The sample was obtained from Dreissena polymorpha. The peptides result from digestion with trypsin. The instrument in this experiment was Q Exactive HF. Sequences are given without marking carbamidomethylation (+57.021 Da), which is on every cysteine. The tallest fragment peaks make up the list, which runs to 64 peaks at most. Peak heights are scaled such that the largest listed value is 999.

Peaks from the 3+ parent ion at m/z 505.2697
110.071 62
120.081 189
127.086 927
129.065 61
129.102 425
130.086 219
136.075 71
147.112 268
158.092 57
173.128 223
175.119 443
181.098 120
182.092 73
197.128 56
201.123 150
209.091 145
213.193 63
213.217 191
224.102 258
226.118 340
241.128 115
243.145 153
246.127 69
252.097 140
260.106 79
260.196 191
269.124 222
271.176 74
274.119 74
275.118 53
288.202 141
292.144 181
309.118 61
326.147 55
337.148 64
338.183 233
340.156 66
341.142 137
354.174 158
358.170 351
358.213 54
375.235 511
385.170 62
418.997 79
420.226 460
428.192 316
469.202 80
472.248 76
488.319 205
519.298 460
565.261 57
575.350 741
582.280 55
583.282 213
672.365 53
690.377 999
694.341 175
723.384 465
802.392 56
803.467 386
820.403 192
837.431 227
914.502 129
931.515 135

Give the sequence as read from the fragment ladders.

In neutral form, the 3+ precursor at m/z 505.2697 has a mass of 1512.787 Da.

y series | from C-terminus | start H2O + H+ (19.018):
y1 175.119: +156.101 = R
y2 288.202: +113.083 = L/I
y3 375.235: +87.033 = S
y4 488.319: +113.084 = L/I
y5 575.350: +87.031 = S
y6 690.377: +115.027 = D
y7 803.467: +113.090 = L/I
y8 931.515: +128.048 = Q
Remaining mass between the last y ion and MH+: 582.28 = a gap that this step does not resolve

Take a proton (1.007) as the start and read the b series from the N-terminus:
b2 243.145: +242.138 = maybe E + L/I, or K + N; order not shown
b3 358.170: +115.025 = D
b5 583.282: +225.112 = maybe P + Q; order not shown

Sequence with mass gaps: [242.138 Da]D[225.112 Da]QLDSLSLR. Any L could be I.

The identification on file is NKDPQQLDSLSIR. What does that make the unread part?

The gap of 242.138 is NK, calculated 242.138.
The gap of 225.112 is PQ, calculated 225.111.
Calculated mass 1512.790 Da; observed 1512.787 Da.

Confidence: 99%
Peak identities:
175.119 y1
288.202 y2
375.235 y3
488.319 y4
575.350 y5
690.377 y6
803.467 y7
931.515 y8
243.145 b2
358.170 b3
583.282 b5
292.144 b5++
158.092 y1-NH3
271.176 y2-NH3
358.213 y3-NH3
672.365 y6-H2O
914.502 y8-NH3
226.118 b2-NH3
340.156 b3-H2O
341.142 b3-NH3
173.128 SL-CO internal
201.123 SL internal
354.174 PQQ internal
469.202 DPQQ internal